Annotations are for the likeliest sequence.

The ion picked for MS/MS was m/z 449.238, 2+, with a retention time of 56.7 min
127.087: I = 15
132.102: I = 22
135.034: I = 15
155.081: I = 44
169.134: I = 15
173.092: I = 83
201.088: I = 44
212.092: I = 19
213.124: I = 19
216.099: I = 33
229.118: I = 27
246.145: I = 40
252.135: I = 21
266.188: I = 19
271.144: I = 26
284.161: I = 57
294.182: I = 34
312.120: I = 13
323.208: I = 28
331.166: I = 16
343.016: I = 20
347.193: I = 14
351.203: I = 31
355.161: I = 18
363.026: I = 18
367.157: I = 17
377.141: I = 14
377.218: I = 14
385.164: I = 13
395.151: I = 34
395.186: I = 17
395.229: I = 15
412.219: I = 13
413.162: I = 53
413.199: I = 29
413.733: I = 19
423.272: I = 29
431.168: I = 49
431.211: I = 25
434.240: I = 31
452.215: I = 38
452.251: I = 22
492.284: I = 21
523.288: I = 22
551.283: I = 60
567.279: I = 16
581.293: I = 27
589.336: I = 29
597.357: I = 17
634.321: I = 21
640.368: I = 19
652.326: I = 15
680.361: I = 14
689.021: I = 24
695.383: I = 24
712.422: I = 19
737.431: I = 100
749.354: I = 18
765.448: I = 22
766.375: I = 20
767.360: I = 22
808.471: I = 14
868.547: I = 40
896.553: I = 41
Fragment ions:
| m/z | ion |
|---|---|
| 132.102 | y1 |
| 246.145 | y2 |
| 347.193 | y3 |
| 640.368 | y6 |
| 201.088 | b2 |
| 355.161 | b4 |
| 452.215 | b5 |
| 551.283 | b6 |
| 652.326 | b7 |
| 766.375 | b8 |
| 229.118 | y2-NH3 |
| 680.361 | y7-NH3 |
| 634.321 | b7-H2O |
| 749.354 | b8-NH3 |
| 173.092 | a2 |
| 523.288 | a6 |
| 252.135 | int GPP |
| 294.182 | int PPV |
| 351.203 | int GPPV |
| 395.229 | int PPVT |
| 412.219 | int PVTN |
Interpretation: AEGPPVTNI
Posterior probability: 99%
Competing matches: none found
Monoisotopic mass: 896.4603 Da
Share of listed intensity explained: 34%
Source protein: Galactose-3-O-sulfotransferase 2 (GAL3ST2, Q9H3Q3)
Residues: 46-54
Neutral mass: 896.461 Da
Residues the ladder does not order: A1-E2

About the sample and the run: Organism: Homo sapiens. The sample: material: primary tumor tissue (large intestine); clinical group: mucinous adenocarcinoma; extract: HLA class I peptides (W6/32 immunoprecipitation). Digestion enzyme: none used. Measurements were performed with Orbitrap Ascend as the instrument.